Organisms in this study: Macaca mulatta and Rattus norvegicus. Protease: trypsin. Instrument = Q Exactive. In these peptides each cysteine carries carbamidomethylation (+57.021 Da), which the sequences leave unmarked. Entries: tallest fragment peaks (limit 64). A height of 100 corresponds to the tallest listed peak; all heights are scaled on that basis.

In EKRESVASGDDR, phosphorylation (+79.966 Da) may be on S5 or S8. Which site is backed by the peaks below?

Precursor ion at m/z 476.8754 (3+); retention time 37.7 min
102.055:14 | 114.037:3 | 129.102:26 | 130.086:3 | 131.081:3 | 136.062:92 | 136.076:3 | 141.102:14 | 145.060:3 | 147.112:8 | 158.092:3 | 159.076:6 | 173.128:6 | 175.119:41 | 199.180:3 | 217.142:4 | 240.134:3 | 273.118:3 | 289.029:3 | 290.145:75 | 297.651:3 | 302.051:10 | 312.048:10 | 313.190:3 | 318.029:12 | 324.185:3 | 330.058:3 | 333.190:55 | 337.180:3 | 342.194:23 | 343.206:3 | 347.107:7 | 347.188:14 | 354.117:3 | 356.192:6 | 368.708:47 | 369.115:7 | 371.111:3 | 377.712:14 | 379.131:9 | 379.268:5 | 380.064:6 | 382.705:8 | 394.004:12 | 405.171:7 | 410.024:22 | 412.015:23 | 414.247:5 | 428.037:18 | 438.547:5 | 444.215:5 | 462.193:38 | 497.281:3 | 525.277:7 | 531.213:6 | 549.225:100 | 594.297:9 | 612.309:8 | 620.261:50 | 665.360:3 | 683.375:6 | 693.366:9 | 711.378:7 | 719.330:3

The ion evidence from y5 at 549.225, y6 at 620.261 and y7 at 719.330 matches a modified S5 and not a modification on S8. The site is S5, and the peptide is written EKRES[Phospho]VASGDDR.

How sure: 99%
Ion assignments: y5 at 549.225, y2 at 290.145, y6 at 620.261, y1 at 175.119, y4 at 462.193, a1 at 102.055, b5-H3PO4 at 612.309, b6-H3PO4 at 711.378, b4-H2O at 525.277, y3 at 405.171, b6-H3PO4++ at 356.192, y5-H2O at 531.213, AS internal at 159.076, prec-H3PO4+++ at 444.215, b3 at 414.247, y7 at 719.330, y1-NH3 at 158.092, b2-H2O at 240.134, SG internal at 145.060, y2-NH3 at 273.118, AS-CO internal at 131.081